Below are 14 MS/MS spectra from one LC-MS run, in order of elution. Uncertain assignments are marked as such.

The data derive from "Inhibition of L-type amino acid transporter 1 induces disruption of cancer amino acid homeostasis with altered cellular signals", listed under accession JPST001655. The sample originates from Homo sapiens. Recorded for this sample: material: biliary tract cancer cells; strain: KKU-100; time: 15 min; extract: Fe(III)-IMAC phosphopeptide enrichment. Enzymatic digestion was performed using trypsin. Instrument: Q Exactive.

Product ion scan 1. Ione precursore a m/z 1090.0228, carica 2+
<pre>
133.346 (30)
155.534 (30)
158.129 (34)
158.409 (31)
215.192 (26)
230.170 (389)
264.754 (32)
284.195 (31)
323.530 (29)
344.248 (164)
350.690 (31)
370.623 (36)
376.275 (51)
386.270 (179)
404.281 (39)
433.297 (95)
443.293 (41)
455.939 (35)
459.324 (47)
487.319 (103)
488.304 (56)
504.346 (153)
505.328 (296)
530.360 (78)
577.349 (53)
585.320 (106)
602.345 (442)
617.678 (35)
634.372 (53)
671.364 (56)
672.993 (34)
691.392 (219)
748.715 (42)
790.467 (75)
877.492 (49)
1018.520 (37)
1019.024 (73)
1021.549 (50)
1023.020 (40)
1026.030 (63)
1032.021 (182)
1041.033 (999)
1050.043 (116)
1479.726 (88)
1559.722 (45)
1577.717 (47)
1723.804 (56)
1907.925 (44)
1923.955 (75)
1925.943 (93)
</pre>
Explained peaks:
- y1, 376.275
- y2, 433.297
- y4, 577.349
- y5, 634.372
- y6, 691.392
- y7, 790.467
- y8, 877.492
- y10, 1021.549
- b1, 386.270
- b2, 487.319
- b3, 602.345
- y16-H3PO4, 1479.726
- b3-NH3, 585.320
- b4-H3PO4, 671.364
- a2, 459.324
- precursor-H3PO4^2, 1041.033
- whole tag, 230.170
Candidates, best first:
  (tmt)-RTN(deam)S(ph)TGGSSGSSVGGGSGK(tmt): 90%
Modifications: a TMT 6/10/11-plex tag on the N-terminus, deamidation on N3, phosphorylation on S4 and a TMT 6/10/11-plex tag on K19
Theoretical neutral mass: 2178.0320 Da
Bonds covered: 11 of 18
Species: Homo sapiens
Precursor neutral mass: 2178.031 Da

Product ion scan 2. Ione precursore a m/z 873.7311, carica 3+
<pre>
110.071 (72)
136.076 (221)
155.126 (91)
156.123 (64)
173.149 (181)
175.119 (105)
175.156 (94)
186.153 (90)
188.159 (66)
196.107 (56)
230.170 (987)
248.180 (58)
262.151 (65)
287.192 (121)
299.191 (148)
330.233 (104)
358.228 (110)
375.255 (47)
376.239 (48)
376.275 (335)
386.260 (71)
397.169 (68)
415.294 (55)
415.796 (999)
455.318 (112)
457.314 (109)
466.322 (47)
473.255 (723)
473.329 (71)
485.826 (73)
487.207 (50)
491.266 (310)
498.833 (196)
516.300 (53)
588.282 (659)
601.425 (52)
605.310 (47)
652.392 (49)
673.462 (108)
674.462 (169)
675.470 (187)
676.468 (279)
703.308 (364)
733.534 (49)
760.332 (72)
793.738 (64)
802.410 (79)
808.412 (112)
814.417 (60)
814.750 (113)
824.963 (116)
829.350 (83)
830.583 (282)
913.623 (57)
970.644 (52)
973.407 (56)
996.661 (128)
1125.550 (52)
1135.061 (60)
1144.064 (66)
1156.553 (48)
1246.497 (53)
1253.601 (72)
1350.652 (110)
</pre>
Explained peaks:
- y1, 376.275
- y2, 733.534
- y3, 830.583
- y3^2, 415.796
- y4^2, 466.322
- b1, 287.192
- b2, 358.228
- b3, 473.255
- b4, 588.282
- b5, 703.308
- b6, 760.332
- y4-H2O, 913.623
- y4-H2O^2, 457.314
- b7-H3PO4, 829.350
- a2, 330.233
- internal-PK(tmt), 455.318
- imm Y, 136.076
- whole tag, 230.170
Candidates, best first:
  (tmt)-GADN(deam)DGS(ph)GS(ph)ESGYTTPK(tmt)K(tmt): 70%
Precursor neutral mass: 2618.171 Da

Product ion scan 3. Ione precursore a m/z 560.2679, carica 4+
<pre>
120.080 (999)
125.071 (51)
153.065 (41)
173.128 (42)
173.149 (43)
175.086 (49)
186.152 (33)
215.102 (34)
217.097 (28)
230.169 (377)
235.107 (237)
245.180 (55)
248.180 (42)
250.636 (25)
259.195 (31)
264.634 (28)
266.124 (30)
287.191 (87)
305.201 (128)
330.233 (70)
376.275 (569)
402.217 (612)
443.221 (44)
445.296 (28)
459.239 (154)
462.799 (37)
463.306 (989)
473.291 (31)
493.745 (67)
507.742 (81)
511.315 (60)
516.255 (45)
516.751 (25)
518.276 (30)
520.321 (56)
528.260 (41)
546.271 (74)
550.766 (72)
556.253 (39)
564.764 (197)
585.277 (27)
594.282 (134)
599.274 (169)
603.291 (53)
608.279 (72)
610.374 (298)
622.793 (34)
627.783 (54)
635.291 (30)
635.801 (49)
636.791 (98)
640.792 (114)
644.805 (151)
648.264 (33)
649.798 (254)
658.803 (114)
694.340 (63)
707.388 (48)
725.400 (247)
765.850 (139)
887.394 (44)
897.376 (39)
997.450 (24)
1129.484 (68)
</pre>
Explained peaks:
- y1, 376.275
- y2, 463.306
- y3, 610.374
- y4, 725.400
- b1, 287.191
- b2, 402.217
- b3, 459.239
- b4, 546.271
- b5, 603.291
- b9^2, 516.751
- y2-H2O, 445.296
- y4-H2O, 707.388
- b4-H2O, 528.260
- b5-H2O, 585.277
- b8-H2O^2, 443.221
- b9-H2O^2, 507.742
- b10-H2O^2, 564.764
- b11-H3PO4^2, 608.279
- b11-H2O^2, 648.264
- b12-H3PO4^2, 658.803
- b14-H3PO4^2, 765.850
- a1, 259.195
- a4, 518.276
- internal-VD, 215.102
- internal-FS-H2O, 217.097
- internal-FS, 235.107
- imm F, 120.080
- whole tag, 230.169
Candidates, best first:
  (tmt)-GN(deam)GSGGSRENS(ph)TVDFSK(tmt): 90%
Modifications: a TMT 6/10/11-plex tag on the N-terminus, deamidation on N2, phosphorylation on S11 and a TMT 6/10/11-plex tag on K17
Theoretical neutral mass: 2237.0367 Da
Bonds covered: 10 of 16
Species: Homo sapiens
Precursor neutral mass: 2237.042 Da

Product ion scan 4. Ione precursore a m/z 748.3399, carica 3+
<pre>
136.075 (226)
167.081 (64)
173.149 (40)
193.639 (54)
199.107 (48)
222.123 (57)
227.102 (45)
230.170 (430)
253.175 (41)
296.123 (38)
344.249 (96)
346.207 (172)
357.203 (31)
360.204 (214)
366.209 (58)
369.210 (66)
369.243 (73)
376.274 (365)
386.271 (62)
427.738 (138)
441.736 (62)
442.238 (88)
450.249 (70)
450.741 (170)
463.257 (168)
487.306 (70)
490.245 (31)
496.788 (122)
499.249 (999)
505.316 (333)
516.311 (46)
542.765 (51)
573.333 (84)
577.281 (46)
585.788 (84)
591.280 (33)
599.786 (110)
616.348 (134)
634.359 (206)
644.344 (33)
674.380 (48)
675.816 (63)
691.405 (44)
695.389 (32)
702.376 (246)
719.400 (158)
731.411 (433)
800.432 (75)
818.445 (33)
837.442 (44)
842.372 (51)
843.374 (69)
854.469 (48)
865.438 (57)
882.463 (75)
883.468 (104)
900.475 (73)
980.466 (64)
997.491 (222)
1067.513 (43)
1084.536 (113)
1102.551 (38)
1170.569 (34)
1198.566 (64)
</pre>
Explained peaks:
- y1, 376.274
- y2, 505.316
- y3, 634.359
- y4, 731.411
- y4^2, 366.209
- y5, 818.445
- b1, 386.271
- b1^2, 193.639
- b4, 719.400
- b4^2, 360.204
- b5, 882.463
- b5^2, 441.736
- b6, 997.491
- b6^2, 499.249
- y2-H2O, 487.306
- y3-H2O, 616.348
- y4-H2O^2, 357.203
- y5-H2O, 800.432
- b2-NH3, 516.311
- b3-NH3, 573.333
- b4-NH3, 702.376
- b5-NH3, 865.438
- b6-NH3, 980.466
- b6-H2O^2, 490.245
- a4, 691.405
- a5, 854.469
- internal-PE-CO, 199.107
- internal-PE, 227.102
- imm Y, 136.075
- whole tag, 230.170
Candidates, best first:
  (tmt)-RFGEYN(deam)S(ph)NM(ox)SPEEK(tmt): 90%
Modifications: a TMT 6/10/11-plex tag on the N-terminus, deamidation on N6, phosphorylation on S7, oxidation on M9 and a TMT 6/10/11-plex tag on K14
Theoretical neutral mass: 2242.0019 Da
Bonds covered: 9 of 13
Species: Homo sapiens
Precursor neutral mass: 2241.998 Da

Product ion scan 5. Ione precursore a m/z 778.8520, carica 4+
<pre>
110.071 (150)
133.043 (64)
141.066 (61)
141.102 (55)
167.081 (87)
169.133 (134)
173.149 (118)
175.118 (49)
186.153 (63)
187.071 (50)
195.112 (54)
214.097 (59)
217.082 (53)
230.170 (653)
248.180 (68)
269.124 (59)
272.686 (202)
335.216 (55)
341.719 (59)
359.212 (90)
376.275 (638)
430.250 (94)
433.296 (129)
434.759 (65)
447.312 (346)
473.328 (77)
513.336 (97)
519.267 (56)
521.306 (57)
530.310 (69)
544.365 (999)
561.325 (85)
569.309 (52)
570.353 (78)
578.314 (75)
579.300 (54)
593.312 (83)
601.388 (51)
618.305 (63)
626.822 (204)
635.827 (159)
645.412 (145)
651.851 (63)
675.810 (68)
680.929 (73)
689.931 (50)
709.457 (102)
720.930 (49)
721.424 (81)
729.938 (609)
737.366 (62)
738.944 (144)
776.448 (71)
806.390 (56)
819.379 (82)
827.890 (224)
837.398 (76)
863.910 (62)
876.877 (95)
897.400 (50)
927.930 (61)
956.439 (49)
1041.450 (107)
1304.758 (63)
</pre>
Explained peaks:
- y1, 376.275
- y2, 447.312
- y3, 544.365
- y3^2, 272.686
- y4, 645.412
- y5, 776.448
- b6^2, 519.267
- b4-H3PO4^2, 341.719
- b5-H3PO4^2, 434.759
- b8-H3PO4^2, 578.314
- b9-NH3^2, 675.810
- b13-NH3^2, 876.877
- whole tag, 230.170
Candidates, best first:
  (tmt)-RRAS(ph)WASENGETDAEGT(ph)QMTPAK(tmt) via the M+1 peak: 45%
  (tmt)-RRAS(ph)WASENGET(ph)DAEGTQMTPAK(tmt) via the M+1 peak: 30%
  (tmt)-RRAS(ph)WAS(ph)ENGETDAEGTQMTPAK(tmt) via the M+1 peak: 10%
The peaks do not settle the modification site.
Species: Homo sapiens
Precursor neutral mass: 3111.379 Da (M+1 peak)

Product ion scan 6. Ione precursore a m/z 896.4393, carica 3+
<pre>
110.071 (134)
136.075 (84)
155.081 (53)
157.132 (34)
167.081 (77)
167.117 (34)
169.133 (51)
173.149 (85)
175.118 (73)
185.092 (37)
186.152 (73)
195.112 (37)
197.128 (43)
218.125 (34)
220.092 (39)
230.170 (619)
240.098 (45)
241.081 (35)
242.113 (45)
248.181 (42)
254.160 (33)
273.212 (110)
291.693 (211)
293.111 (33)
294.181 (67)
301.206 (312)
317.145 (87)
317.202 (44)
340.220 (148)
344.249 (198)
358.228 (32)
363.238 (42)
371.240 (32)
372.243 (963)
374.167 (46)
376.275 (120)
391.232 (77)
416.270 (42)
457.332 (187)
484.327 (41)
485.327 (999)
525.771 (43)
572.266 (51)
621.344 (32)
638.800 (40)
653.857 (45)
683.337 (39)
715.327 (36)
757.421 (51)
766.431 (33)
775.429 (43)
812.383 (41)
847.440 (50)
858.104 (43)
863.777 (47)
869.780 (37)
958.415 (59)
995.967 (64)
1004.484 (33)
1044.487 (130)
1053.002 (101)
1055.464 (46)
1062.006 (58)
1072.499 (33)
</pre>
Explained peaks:
- y2, 220.092
- y3, 317.145
- y4, 374.167
- y6, 572.266
- b1, 301.206
- b2, 372.243
- b3, 485.327
- y10-H3PO4^2, 525.771
- y18-H3PO4^2, 1004.484
- y19-H3PO4^2, 1053.002
- a1, 273.212
- a2, 344.249
- a3, 457.332
- precursor-H3PO4^3, 863.777
- internal-GP, 155.081
- internal-PS-H2O, 167.081
- internal-PP-CO, 167.117
- internal-PV-CO, 169.133
- internal-PS, 185.092
- internal-PP, 195.112
- internal-PV, 197.128
- internal-GPS, 242.113
- internal-RP, 254.160
- internal-YE, 293.111
- internal-PPV, 294.181
- internal-PPPV, 391.232
- internal-PPPVYE, 683.337
- internal-PPVYEE, 715.327
- imm Y, 136.075
- whole tag, 230.170
Candidates, best first:
  (tmt)-AAIPPPVYEEQDRPRS(ph)PTGPSN: 75%
Precursor neutral mass: 2686.296 Da

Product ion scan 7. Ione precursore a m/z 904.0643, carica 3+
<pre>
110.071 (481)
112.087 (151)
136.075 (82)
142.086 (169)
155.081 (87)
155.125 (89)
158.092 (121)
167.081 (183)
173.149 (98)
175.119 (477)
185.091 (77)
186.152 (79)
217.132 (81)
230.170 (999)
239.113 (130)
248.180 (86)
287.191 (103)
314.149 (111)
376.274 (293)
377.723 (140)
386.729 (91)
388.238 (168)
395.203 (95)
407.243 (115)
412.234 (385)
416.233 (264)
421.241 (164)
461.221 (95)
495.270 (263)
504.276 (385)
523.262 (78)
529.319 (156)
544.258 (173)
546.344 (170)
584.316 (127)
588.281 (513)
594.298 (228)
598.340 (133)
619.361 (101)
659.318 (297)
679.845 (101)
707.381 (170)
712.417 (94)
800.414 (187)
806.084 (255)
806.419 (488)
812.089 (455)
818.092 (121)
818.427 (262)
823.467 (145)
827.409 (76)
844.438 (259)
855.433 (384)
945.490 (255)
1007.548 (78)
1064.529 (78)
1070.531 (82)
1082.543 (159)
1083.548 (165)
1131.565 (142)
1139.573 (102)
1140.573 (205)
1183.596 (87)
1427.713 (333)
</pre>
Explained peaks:
- y1, 175.119
- y3, 395.203
- y4, 523.262
- y5, 594.298
- y6, 707.381
- y7, 844.438
- y8, 945.490
- y9, 1082.543
- y10, 1183.596
- y12, 1427.713
- b1, 287.191
- b2, 416.233
- b3, 529.319
- y1-NH3, 158.092
- y7-NH3, 827.409
- y9-H2O, 1064.529
- b4-H3PO4, 598.340
- b5-H3PO4^2, 377.723
- b6-H3PO4^2, 461.221
- a2, 388.238
- imm H, 110.071
- imm R-NH3, 112.087
- imm Y, 136.075
- whole tag, 230.170
- y9 isotope, 1083.548
Candidates, best first:
  (tmt)-GELS(ph)RS(ph)PS(ph)PFTHTHLAQGYR: 95%
Modifications: a TMT 6/10/11-plex tag on the N-terminus, phosphorylation on S4, phosphorylation on S6 and phosphorylation on S8
Theoretical neutral mass: 2709.1706 Da
Bonds covered: 13 of 19
Species: Homo sapiens
Precursor neutral mass: 2709.171 Da

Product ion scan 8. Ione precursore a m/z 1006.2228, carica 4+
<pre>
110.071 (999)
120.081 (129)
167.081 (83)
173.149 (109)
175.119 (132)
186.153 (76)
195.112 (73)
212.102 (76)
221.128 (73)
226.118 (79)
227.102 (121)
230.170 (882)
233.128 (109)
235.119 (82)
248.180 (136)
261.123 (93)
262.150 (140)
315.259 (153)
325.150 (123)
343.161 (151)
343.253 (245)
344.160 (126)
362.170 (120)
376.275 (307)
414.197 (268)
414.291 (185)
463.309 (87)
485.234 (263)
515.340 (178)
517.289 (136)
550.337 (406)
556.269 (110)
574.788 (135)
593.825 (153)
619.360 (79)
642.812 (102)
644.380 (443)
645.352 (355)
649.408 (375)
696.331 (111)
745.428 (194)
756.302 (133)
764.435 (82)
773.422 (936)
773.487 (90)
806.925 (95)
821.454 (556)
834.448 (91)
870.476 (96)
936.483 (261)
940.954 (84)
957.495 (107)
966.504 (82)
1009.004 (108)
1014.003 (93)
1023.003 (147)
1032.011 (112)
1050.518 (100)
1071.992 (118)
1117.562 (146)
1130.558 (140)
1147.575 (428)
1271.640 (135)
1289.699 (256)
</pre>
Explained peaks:
- y1, 376.275
- y2, 463.309
- y3, 550.337
- y4, 649.408
- y5, 764.435
- y6, 821.454
- y7, 936.483
- y8, 1050.518
- y9, 1147.575
- b1, 343.253
- b2, 414.291
- b3, 515.340
- b4, 644.380
- b5, 773.422
- b6, 870.476
- b17^2, 1071.992
- y9-NH3, 1130.558
- b10-H3PO4, 1289.699
- b10-H3PO4^2, 645.352
- b13-H3PO4^2, 806.925
- b17-H3PO4^2, 1023.003
- a1, 315.259
- a5, 745.428
- internal-PP, 195.112
- internal-PN, 212.102
- internal-EP, 227.102
- internal-PY-CO, 233.128
- internal-HP, 235.119
- internal-PY, 261.123
- internal-PYT-H2O, 344.160
- internal-PYT, 362.170
- imm H, 110.071
- imm F, 120.081
- whole tag, 230.170
Candidates, best first:
  (tmt)-LATEEPPPRS(ph)PPESESEPYTFSHPNN(deam)GDVSSK(tmt): 90%
Modifications: a TMT 6/10/11-plex tag on the N-terminus, phosphorylation on S10, deamidation on N26 and a TMT 6/10/11-plex tag on K32
Theoretical neutral mass: 4020.8672 Da
Bonds covered: 16 of 31
Species: Homo sapiens
Precursor neutral mass: 4020.862 Da

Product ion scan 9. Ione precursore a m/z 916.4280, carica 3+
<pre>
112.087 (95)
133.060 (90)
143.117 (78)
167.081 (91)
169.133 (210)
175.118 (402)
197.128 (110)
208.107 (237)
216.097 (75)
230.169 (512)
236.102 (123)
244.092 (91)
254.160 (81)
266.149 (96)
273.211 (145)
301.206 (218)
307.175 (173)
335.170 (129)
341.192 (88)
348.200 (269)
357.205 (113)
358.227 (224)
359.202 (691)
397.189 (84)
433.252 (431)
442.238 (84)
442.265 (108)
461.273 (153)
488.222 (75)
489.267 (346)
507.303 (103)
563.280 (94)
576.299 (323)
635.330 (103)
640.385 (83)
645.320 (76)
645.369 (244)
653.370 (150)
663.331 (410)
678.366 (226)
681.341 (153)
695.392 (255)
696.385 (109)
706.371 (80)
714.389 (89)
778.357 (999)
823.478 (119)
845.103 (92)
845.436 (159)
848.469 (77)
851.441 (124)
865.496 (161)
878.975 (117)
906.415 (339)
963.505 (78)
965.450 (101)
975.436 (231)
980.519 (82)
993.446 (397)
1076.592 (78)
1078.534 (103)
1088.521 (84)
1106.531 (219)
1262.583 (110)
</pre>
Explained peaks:
- y1, 175.118
- y3, 359.202
- y6^2, 397.189
- b1, 301.206
- b2, 358.227
- b3, 489.267
- b4, 576.299
- b5, 663.331
- y3-H2O, 341.192
- y4-H3PO4, 442.238
- y6-H3PO4, 695.392
- y6-H3PO4^2, 348.200
- y8-H3PO4, 865.496
- y8-H3PO4^2, 433.252
- y9-H3PO4, 980.519
- y12-H3PO4^2, 645.369
- b5-H2O, 645.320
- b8-NH3, 975.436
- b9-NH3, 1088.521
- a1, 273.211
- a3, 461.273
- internal-PV-CO, 169.133
- internal-PV, 197.128
- internal-QS, 216.097
- internal-PR, 254.160
- imm R-NH3, 112.087
- whole tag, 230.169
Candidates, best first:
  (tmt)-AGMSSNQSISS(ph)PVLDAVPRT(ph)PSR via the M+1 peak: 65%
  (tmt)-AGMSSNQSIS(ph)SPVLDAVPRT(ph)PSR via the M+1 peak: 15%
The peaks do not settle the modification site.
Species: Homo sapiens
Precursor neutral mass: 2746.262 Da (M+1 peak)

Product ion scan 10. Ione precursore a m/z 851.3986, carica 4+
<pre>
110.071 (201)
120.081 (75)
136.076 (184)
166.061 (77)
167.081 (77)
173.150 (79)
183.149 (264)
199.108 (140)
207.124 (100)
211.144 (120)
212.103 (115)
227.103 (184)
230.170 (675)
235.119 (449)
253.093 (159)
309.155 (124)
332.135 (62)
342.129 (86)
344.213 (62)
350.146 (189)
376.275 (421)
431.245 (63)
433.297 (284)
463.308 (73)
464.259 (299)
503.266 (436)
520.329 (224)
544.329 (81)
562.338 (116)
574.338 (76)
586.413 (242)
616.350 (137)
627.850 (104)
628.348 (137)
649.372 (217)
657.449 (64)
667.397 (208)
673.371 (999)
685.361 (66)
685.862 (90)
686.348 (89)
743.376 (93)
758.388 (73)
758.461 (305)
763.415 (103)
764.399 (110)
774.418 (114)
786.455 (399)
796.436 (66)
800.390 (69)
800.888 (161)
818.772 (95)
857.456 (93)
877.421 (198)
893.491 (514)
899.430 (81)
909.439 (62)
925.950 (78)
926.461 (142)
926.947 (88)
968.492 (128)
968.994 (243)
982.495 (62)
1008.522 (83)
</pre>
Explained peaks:
- y1, 376.275
- y2, 463.308
- y3, 520.329
- y4, 667.397
- y5, 796.436
- y6, 893.491
- y7, 1008.522
- b3, 431.245
- b4, 544.329
- b5, 673.371
- b8-H3PO4, 982.495
- internal-DPE, 342.129
- internal-PHD, 350.146
- imm H, 110.071
- imm F, 120.081
- whole tag, 230.170
Candidates, best first:
  (tmt)-SGGLQ(deam)T(ph)PEC(cam)LS(ph)REGSPIPHDPEFGSK(tmt) via the M+1 peak: 40%
  (tmt)-SGGLQT(ph)PEC(cam)LSREGS(ph)PIPHDPEFGSK(tmt) via the M+2 peak: 35%
  (tmt)-SGGLQT(ph)PEC(cam)LS(ph)REGSPIPHDPEFGSK(tmt) via the M+2 peak: 10%
Species: Homo sapiens
Precursor neutral mass: 3401.565 Da (M+1 peak)

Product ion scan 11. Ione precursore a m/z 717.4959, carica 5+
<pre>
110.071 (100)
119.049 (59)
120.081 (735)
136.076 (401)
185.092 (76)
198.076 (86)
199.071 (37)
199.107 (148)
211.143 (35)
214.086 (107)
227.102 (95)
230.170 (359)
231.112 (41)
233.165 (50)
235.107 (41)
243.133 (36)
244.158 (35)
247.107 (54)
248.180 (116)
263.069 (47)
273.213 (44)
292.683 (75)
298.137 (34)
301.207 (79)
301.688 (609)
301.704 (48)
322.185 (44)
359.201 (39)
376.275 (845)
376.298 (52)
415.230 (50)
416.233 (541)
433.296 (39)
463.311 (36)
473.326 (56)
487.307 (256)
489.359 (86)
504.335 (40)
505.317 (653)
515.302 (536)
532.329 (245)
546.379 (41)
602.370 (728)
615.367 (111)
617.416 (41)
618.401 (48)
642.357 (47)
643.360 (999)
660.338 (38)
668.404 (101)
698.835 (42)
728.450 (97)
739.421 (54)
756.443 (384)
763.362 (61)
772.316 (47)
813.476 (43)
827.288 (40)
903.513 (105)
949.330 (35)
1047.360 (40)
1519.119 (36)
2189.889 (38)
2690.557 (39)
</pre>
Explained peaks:
- y1, 376.275
- y2, 505.317
- y3, 602.370
- y3^2, 301.688
- y4^2, 359.201
- b1, 301.207
- b2, 416.233
- b3, 515.302
- b4, 643.360
- b5, 756.443
- b6, 903.513
- y2-H2O^2, 244.158
- y3-H2O^2, 292.683
- y10-H3PO4^2, 660.338
- b5-NH3, 739.421
- a1, 273.213
- a3, 487.307
- a4, 615.367
- a5, 728.450
- internal-PE-CO, 199.107
- internal-PE, 227.102
- internal-YA, 235.107
- internal-LE, 243.133
- internal-M(ox)D, 263.069
- imm H, 110.071
- imm F, 120.081
- imm Y, 136.076
- whole tag, 230.170
Candidates, best first:
  (tmt)-ADVQLFM(ox)DDDS(ph)YS(ph)HHS(ph)GLEYADPEK(tmt): 15%
  (tmt)-ADVQLFM(ox)DDDS(ph)YSHHS(ph)GLEY(ph)ADPEK(tmt): 10%
  (tmt)-ADVQLFM(ox)DDDSYS(ph)HHS(ph)GLEY(ph)ADPEK(tmt): 10%
  (tmt)-ADVQLFM(ox)DDDS(ph)YS(ph)HHSGLEY(ph)ADPEK(tmt): 10%
The peaks do not settle the modification site.
Precursor neutral mass: 3582.443 Da

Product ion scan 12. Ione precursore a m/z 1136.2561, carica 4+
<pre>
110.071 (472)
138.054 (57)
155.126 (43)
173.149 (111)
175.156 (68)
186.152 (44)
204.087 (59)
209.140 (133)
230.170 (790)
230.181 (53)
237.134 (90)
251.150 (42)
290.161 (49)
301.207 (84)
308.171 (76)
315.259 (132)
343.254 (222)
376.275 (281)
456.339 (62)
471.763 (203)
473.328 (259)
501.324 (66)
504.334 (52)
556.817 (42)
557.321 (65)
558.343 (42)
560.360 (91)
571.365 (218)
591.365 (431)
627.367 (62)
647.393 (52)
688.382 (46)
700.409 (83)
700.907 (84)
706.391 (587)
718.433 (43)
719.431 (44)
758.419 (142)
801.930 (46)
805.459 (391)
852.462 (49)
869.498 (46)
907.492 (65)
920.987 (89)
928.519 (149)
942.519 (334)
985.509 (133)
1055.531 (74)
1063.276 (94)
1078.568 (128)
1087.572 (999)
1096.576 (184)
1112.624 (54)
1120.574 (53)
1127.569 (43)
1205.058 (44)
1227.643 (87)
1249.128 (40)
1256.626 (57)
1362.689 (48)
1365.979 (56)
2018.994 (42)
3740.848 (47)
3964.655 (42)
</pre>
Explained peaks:
- y1, 376.275
- y2, 504.334
- y3, 591.365
- y4, 706.391
- y5, 805.459
- y6, 942.519
- y6^2, 471.763
- y8, 1112.624
- y8^2, 556.817
- y9, 1227.643
- b1, 343.254
- b2, 456.339
- b3, 571.365
- b4, 700.409
- b6, 928.519
- b8^2, 700.907
- b9^2, 758.419
- b10^2, 801.930
- b11^2, 852.462
- b12^2, 920.987
- b13^2, 985.509
- y4-H2O, 688.382
- a1, 315.259
- internal-HV-CO, 209.140
- internal-HV, 237.134
- internal-IH, 251.150
- internal-GIH, 308.171
- imm H, 110.071
- whole tag, 230.170
Candidates, best first:
  (tmt)-ILDELDK(tmt)DDSTHESLS(ph)QES(ph)ES(ph)EEDGIHVDSQK(tmt): 30%
  (tmt)-ILDELDK(tmt)DDSTHES(ph)LS(ph)QES(ph)ESEEDGIHVDSQK(tmt): 25%
  (tmt)-ILDELDK(tmt)DDSTHES(ph)LSQES(ph)ES(ph)EEDGIHVDSQK(tmt): 20%
  (tmt)-ILDELDK(tmt)DDSTHES(ph)LS(ph)QESES(ph)EEDGIHVDSQK(tmt): 20%
The peaks do not settle the modification site.
Species: Homo sapiens
Precursor neutral mass: 4540.995 Da

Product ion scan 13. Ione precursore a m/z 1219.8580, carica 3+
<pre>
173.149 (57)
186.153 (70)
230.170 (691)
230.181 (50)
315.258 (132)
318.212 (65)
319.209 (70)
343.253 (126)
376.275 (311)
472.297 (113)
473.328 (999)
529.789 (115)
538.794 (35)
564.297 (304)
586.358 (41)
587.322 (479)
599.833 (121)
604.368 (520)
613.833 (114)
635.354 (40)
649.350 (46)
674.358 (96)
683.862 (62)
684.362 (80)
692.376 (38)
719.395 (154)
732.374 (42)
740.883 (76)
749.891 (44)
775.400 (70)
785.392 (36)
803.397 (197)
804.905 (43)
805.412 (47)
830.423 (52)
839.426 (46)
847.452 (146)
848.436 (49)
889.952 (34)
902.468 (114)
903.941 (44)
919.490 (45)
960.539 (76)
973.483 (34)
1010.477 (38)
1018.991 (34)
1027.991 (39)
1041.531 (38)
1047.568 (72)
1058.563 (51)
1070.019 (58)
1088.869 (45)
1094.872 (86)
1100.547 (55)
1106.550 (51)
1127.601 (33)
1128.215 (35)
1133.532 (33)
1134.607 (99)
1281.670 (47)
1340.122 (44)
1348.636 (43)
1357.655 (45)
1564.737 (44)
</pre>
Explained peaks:
- y1, 376.275
- y2, 473.328
- y3, 604.368
- y4, 719.395
- y5, 847.452
- y6, 960.539
- y7, 1047.568
- y8, 1134.607
- y9, 1281.670
- b1, 343.253
- b2, 472.297
- b3, 587.322
- b4, 674.358
- b5, 803.397
- b6, 902.468
- b7, 1058.563
- b7^2, 529.789
- y3-H2O, 586.358
- y5-NH3, 830.423
- b5-H2O, 785.392
- b7-NH3, 1041.531
- b8-H3PO4^2, 564.297
- b9-H3PO4^2, 613.833
- b10-H3PO4^2, 649.350
- a1, 315.258
- a5, 775.400
- whole tag, 230.170
Candidates, best first:
  (tmt)-LEDSEVRS(ph)VAS(ph)NQS(ph)EM(ox)EFSSLQDMPK(tmt): 95%
Modifications: a TMT 6/10/11-plex tag on the N-terminus, phosphorylation on S8, phosphorylation on S11, phosphorylation on S14, oxidation on M16 and a TMT 6/10/11-plex tag on K26
Theoretical neutral mass: 3656.5471 Da
Bonds covered: 16 of 25
Species: Homo sapiens
Precursor neutral mass: 3656.552 Da

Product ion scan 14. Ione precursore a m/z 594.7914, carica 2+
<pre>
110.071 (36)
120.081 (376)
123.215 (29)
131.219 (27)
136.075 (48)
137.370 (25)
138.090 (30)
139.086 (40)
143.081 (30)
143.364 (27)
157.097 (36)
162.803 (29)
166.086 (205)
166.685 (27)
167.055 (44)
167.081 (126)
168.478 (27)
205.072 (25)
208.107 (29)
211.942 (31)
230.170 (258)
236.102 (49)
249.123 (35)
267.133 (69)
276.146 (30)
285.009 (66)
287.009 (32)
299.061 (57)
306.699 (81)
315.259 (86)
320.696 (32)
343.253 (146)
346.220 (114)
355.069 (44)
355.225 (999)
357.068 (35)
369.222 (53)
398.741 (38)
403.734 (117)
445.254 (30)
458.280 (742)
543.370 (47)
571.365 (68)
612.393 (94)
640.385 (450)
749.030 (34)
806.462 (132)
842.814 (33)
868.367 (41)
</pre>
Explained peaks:
- y1, 166.086
- y2, 267.133
- b1, 343.253
- b2, 458.280
- b3, 571.365
- y2-H2O, 249.123
- b4-H3PO4, 640.385
- a1, 315.259
- a3, 543.370
- imm F, 120.081
- whole tag, 230.170
Candidates, best first:
  (tmt)-IDIS(ph)PSTF: 99%
Modifications: a TMT 6/10/11-plex tag on the N-terminus and phosphorylation on S4
Theoretical neutral mass: 1187.5678 Da
Bonds covered: 5 of 7
Species: Homo sapiens
Precursor neutral mass: 1187.568 Da